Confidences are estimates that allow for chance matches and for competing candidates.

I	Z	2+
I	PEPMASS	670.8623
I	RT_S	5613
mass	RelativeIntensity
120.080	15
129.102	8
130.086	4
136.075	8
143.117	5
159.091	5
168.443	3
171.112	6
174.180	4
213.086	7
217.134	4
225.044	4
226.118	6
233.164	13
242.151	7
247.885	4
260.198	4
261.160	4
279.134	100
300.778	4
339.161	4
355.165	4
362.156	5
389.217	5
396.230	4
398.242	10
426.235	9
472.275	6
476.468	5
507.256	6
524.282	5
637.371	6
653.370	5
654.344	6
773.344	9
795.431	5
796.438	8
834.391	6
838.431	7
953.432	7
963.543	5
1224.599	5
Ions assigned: 136.075 immonium Y; 143.117 internal AV-CO; 171.112 internal AV; 226.118 internal GPA; 242.151 b2; 279.134 y2; 339.161 b3-NH3; 507.256 b5-NH3; 524.282 b5; 637.371 b6; 795.431 b8; 963.543 b10
ID: LQNPAITGPAVPY (confident, 99%)
Mods: none
Elemental formula: C62H97N15O18
Theoretical neutral mass: 1339.7136 Da
Precursor error: -2.6 ppm
Matched intensity: 47%
Protein match: E3 ubiquitin-protein ligase NEDD4-like (NEDD4L, Q96PU5)
Residues: 581-593
Observed mass: 1339.710 Da
Order not fixed by the main ion series: L1-Q2, N3-A5, T7-G8, P9-A10, P12-Y13

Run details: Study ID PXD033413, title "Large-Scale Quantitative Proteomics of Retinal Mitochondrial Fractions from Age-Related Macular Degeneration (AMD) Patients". The specimen is from Homo sapiens. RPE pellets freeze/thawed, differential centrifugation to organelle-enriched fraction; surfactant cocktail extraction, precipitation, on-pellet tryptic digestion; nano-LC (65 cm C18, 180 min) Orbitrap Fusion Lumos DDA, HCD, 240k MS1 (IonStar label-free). Sample details: material: retinal pigment epithelium, organelle-enriched fraction; clinical group: no AMD (Minnesota Grading System stage 1). Digestion was done with trypsin. The experiment used Orbitrap Fusion Lumos as its mass spectrometer.